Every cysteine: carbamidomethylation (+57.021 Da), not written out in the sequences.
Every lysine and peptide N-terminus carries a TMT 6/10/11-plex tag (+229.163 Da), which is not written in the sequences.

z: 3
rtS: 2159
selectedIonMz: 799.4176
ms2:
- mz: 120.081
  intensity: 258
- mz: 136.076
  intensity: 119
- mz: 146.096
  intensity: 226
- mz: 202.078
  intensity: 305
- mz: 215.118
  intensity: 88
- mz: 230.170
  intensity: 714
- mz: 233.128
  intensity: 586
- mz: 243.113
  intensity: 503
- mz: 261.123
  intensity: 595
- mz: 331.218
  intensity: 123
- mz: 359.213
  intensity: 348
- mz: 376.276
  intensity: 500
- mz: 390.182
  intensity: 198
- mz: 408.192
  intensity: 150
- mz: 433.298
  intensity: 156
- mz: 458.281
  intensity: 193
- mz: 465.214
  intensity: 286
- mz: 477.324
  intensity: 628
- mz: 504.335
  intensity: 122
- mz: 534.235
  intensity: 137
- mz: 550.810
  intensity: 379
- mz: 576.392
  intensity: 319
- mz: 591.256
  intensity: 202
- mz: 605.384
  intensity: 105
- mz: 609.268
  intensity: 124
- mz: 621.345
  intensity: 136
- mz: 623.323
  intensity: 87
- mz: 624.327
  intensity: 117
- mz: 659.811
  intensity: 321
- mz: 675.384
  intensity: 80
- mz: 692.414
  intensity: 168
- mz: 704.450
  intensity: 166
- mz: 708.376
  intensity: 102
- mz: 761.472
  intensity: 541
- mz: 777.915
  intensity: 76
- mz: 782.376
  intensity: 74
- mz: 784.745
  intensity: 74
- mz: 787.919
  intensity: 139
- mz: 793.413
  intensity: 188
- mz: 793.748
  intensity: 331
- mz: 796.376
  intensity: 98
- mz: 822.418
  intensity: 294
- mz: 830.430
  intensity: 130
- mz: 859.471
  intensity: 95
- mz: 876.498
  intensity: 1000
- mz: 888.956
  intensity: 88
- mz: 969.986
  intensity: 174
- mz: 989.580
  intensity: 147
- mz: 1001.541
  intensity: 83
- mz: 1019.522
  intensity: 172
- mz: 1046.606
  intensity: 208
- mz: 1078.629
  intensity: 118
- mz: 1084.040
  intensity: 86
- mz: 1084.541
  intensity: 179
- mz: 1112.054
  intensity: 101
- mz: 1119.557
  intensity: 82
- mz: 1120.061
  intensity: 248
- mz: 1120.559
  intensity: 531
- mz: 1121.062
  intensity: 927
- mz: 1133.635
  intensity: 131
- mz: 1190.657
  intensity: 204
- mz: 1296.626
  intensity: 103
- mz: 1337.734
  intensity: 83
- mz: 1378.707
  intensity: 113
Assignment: not identified

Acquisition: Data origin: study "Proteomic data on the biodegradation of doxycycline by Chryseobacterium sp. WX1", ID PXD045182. The sample was sourced from Chryseobacterium sp. P567. Experimental condition: strain: WX1; material: cells; time: 24 h; medium: doxycycline degradation medium. Enzyme: trypsin. Instrument: Orbitrap Exploris 480, HCD.